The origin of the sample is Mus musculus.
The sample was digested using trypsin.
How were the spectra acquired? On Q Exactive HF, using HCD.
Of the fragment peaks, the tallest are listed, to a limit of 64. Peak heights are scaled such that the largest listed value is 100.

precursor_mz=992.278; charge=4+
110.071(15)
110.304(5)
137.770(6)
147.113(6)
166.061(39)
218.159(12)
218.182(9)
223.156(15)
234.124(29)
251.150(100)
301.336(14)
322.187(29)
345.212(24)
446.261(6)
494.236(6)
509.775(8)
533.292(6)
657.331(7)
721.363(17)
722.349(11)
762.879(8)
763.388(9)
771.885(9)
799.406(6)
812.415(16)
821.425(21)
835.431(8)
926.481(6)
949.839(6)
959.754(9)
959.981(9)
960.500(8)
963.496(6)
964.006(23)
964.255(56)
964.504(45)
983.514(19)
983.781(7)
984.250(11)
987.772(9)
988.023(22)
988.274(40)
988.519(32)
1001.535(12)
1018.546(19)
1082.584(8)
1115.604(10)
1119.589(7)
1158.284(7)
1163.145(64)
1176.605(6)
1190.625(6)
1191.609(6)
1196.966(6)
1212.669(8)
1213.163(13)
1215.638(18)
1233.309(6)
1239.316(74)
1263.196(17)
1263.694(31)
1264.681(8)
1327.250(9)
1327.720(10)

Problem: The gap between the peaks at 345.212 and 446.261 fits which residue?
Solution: Taking the difference yields 101.049, in agreement with threonine (T), residue mass 101.048.

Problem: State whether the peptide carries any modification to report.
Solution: Modifications to report: none.

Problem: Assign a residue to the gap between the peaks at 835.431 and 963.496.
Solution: The interval measures 128.065 and matches glutamine (Q), residue mass 128.059.

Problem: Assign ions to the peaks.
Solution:
110.071 → imm H
147.113 → y1
223.156 → a2
251.150 → b2
322.187 → b3
345.212 → y3
446.261 → y4
494.236 → b5
509.775 → y10++
533.292 → y5
657.331 → b12++
721.363 → b13++
722.349 → b7
762.879 → b14-H2O++
763.388 → b14-H2O++ M+1
771.885 → b14++
812.415 → b15-H2O++
821.425 → b15++
835.431 → b8
926.481 → b17++
949.839 → b27+++
963.496 → b9
964.006 → y37++++
964.255 → y37++++ M+1
964.504 → y37++++ M+2
983.514 → b28+++
987.772 → precursor-H2O++++
988.023 → precursor-NH3++++
988.274 → precursor-NH3++++ M+1
988.519 → precursor-NH3++++ M+2
1001.535 → y20++
1018.546 → y10
1119.589 → y11
1158.284 → y33+++
1163.145 → y23++
1176.605 → b11
1190.625 → y12
1212.669 → y24++
1213.163 → y24++ M+1
1215.638 → y35+++
1239.316 → y36+++
1263.196 → y25++
1263.694 → y25++ M+1

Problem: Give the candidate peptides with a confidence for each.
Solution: IHAGDEVIQVNHQTVPLIPRSPTSSVATPSSTISTPTK
Confidence in the match: 99%